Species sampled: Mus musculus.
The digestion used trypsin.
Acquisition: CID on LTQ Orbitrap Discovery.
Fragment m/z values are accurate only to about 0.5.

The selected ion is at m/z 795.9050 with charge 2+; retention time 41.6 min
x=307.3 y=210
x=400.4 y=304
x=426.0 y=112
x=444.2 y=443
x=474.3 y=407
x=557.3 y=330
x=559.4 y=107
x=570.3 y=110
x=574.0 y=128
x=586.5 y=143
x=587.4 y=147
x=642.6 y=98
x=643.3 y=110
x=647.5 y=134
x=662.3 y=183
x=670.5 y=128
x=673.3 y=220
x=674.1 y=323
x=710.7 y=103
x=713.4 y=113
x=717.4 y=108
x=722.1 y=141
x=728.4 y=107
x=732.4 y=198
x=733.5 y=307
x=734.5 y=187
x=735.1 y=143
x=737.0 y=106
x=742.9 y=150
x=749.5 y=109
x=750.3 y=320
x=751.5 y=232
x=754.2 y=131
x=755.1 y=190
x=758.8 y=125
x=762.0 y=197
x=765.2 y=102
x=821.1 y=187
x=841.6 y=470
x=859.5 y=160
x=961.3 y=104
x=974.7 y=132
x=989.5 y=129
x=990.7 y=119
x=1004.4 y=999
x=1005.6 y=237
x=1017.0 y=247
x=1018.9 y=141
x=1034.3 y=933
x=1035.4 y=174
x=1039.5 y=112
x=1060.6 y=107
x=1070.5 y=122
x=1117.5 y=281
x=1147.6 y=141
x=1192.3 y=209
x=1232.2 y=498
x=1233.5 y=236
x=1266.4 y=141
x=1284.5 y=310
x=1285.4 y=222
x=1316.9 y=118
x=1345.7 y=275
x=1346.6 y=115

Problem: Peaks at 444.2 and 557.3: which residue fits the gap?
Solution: Spacing 113.1 -> leucine or isoleucine (L/I), residue mass 113.1.

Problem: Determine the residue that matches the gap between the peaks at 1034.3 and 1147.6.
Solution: A gap of 113.3 fits leucine or isoleucine (L/I), residue mass 113.1.

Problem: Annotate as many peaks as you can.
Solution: y_2 at 307.3, y_3 at 444.2, y_4 at 557.3, y_7 at 841.6, y_8 at 1004.4, y_9 at 1117.5, y_10 at 1232.2, y_11 at 1345.7, y_11(2+) at 673.3, b_4 at 474.3, b_5 at 587.4, b_6 at 750.3, b_9 at 1034.3, b_10 at 1147.6, b_11 at 1284.5, b_6-H2O at 732.4, y_9(2+) or a_5 at 559.4, y_8 isotope at 1005.6, b_9 isotope at 1035.4, b_11 isotope at 1285.4, y_11 isotope at 1346.6

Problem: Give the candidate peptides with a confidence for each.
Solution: (+57.02)-TSLDLYANVIHC(+57.02)K
Match confidence: 90%
Close rivals: none in contention